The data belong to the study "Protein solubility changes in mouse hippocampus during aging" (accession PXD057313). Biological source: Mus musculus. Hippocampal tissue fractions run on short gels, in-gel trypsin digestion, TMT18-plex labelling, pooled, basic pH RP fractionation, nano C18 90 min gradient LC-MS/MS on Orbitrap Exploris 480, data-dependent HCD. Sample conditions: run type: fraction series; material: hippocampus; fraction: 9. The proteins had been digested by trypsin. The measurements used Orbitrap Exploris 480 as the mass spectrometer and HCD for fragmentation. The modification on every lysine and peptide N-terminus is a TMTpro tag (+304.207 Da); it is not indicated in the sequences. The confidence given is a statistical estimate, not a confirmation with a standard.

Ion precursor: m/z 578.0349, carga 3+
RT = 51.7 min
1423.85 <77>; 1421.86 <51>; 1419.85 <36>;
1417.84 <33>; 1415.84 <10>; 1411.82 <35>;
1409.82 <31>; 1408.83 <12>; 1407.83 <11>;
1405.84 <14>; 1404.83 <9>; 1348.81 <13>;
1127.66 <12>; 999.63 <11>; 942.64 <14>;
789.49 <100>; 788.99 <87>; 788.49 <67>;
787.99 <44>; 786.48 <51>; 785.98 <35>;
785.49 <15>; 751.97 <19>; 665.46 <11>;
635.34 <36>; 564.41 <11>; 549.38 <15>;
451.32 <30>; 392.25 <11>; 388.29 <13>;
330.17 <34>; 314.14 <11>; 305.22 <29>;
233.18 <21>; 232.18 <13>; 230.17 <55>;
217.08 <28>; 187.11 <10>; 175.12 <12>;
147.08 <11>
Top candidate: SQDKTLK (fairly confident, 90%)
Calculated monoisotopic mass: 1731.0712 Da; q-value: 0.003; Protein: Monoglyceride lipase (Mgll, O35678); Residues: 256-262; Neutral mass: 1731.083 Da; Residues the ladder does not order: Q2-D3
Annotation: 451.32 y_1 | 564.41 y_2 | 665.46 y_3 | 549.38 y_4^2 | 392.25 b_1 | 635.34 b_3 | 305.22 intact tag